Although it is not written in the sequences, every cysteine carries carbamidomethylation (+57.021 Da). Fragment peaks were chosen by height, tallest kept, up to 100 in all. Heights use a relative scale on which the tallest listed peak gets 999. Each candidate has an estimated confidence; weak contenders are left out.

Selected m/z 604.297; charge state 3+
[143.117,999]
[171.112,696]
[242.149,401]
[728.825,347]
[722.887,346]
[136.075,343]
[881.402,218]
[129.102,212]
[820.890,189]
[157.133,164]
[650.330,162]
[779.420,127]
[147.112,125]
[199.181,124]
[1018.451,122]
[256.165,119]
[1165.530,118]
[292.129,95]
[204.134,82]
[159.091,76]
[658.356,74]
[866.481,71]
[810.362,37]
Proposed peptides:
1) GLALYQFHACPFCVK	0.99
Formula: C84H123N21O20S2; Intensity explained: 77%; Cleavages seen: 9 of 14; Protein match: GST N-terminal domain-containing protein (PP_1822, Q88LV5); Residues: 42-56; Neutral mass: 1809.869 Da; Residues the ladder does not order: G1-L2, Y5-Q6, P11-V14
Fragment ions: 129.102 (y1-18), 136.075 (immonium Y), 143.117 (a2), 147.112 (y1), 171.112 (b2), 242.149 (b3), 292.129 (int YQ), 650.330 (y5), 728.825 (y11(2+)), 810.362 (y6), 820.890 (y13(2+)), 881.402 (y7), 1018.451 (y8), 1165.530 (y9)

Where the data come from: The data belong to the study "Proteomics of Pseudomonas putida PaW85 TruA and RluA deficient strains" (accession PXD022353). In terms of species, the sample is from Pseudomonas putida KT2440. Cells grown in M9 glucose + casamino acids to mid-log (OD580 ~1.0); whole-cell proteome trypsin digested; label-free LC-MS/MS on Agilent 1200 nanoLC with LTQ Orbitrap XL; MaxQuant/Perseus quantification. Recorded for this sample: strain: PaW85 (KT2440 isogenic); material: whole cells; genotype: truA deletion; medium: M9 glucose + casamino acids; time: mid-log phase. Digested with trypsin. Acquired on LTQ Orbitrap XL.